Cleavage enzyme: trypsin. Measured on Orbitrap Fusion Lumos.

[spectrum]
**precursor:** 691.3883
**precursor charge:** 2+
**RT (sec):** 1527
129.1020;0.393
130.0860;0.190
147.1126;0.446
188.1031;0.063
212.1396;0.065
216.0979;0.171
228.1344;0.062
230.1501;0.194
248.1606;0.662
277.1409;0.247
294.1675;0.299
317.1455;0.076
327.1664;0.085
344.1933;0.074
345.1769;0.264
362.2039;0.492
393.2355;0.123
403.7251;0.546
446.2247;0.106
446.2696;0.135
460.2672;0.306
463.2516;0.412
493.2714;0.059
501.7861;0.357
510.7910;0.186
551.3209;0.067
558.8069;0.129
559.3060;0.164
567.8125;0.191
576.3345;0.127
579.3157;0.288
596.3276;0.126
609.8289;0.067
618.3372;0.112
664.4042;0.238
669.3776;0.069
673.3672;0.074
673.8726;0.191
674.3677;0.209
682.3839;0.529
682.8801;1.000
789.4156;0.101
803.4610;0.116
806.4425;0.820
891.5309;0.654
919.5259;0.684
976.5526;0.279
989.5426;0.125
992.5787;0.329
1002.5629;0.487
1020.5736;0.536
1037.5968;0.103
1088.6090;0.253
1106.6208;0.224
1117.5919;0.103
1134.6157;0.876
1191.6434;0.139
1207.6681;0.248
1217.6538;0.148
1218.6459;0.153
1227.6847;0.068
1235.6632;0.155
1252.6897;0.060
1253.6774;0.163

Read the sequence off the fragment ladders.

Precursor record: m/z 691.3883 | charge 2+ | neutral mass 1380.762 Da.

In the y series, reading runs from the C-terminus and begins at water plus a proton (19.018):
y1 147.1126: +128.0948 = K
y2 248.1606: +101.0480 = T
y3 362.2039: +114.0433 = N
y4 463.2516: +101.0477 = T
y5 576.3345: +113.0829 = L/I
y7 803.4610: +227.1265 = possibly A + R, or L/I + N, or Q + V (order not shown)
y8 989.5426: +186.0816 = W
y9 1088.6090: +99.0664 = V
Remaining mass between the last y ion and MH+: 293.16 = possibly H + R (order not shown)

b ladder, starting at 1.007 for a proton, read from the N-terminus:
b2 294.1675: +293.1602 = possibly H + R (order not shown)
b3 393.2355: +99.0680 = V
b4 579.3157: +186.0802 = W
b6 806.4425: +227.1268 = possibly A + R, or L/I + N, or Q + V (order not shown)
b7 919.5259: +113.0834 = L/I
b8 1020.5736: +101.0477 = T
b9 1134.6157: +114.0421 = N
b10 1235.6632: +101.0475 = T
Step from the last b ion to MH+ less water: 128.10 = K

Combined: {293.1602}VW{227.1268}LTNTK. These steps give only the mass of each gap. Each L may be isoleucine.

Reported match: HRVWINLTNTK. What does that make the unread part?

- HR: calculated 293.160, observed 293.1602
- IN: calculated 227.127, observed 227.1268
Whole peptide: calculated 1380.763 Da, measured 1380.762.

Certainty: 99%
Annotated peaks: 129.10 is y1-H2O, 130.09 is y1-NH3, 147.11 is y1, 188.10 is TN-CO internal, 216.10 is TN internal, 228.13 is IN internal, 230.15 is y2-H2O, 248.16 is y2, 277.14 is b2-NH3, 294.17 is b2, 317.15 is TNT internal, 344.19 is y3-H2O, 345.18 is y3-NH3, 362.20 is y3, 393.24 is b3, 403.73 is b6++, 446.22 is y4-NH3, 460.27 is b7++, 463.25 is y4, 501.79 is b8-H2O++, 510.79 is b8++, 551.32 is a4, 558.81 is b9-H2O++, 559.31 is y5-NH3, 567.81 is b9++, 576.33 is y5, 579.32 is b4, 609.83 is b10-NH3++, 618.34 is b10++, 682.38 is parent-H2O++, 682.88 is parent-NH3++, 789.42 is b6-NH3, 803.46 is y7, 806.44 is b6, 891.53 is a7, 919.53 is b7, 989.54 is y8, 992.58 is a8, 1002.56 is b8-H2O, 1020.57 is b8, 1088.61 is y9, 1106.62 is a9, 1117.59 is b9-NH3, 1134.62 is b9, 1207.67 is a10, 1217.65 is b10-H2O, 1218.65 is b10-NH3, 1227.68 is y10-NH3, 1235.66 is b10